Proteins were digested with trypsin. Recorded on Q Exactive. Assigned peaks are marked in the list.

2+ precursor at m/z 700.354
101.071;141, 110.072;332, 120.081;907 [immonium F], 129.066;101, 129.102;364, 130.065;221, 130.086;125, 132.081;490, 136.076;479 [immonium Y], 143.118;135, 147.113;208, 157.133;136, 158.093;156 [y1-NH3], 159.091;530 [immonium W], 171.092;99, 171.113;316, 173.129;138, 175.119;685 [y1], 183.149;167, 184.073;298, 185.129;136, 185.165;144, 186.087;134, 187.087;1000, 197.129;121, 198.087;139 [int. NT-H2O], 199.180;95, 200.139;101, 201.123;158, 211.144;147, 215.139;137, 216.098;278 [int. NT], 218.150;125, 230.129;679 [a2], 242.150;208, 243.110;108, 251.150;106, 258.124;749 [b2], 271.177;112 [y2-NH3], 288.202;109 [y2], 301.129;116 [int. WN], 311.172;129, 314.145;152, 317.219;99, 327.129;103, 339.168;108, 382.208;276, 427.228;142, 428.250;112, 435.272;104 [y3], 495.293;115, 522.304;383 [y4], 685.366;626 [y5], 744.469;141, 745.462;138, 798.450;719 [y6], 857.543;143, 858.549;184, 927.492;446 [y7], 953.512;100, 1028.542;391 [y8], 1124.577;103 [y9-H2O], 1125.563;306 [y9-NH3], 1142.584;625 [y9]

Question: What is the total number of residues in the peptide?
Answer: The peptide has 11 residues.

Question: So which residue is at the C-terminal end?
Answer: Arginine, written R.

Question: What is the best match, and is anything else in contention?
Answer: AWNTELYSFLR - 0.99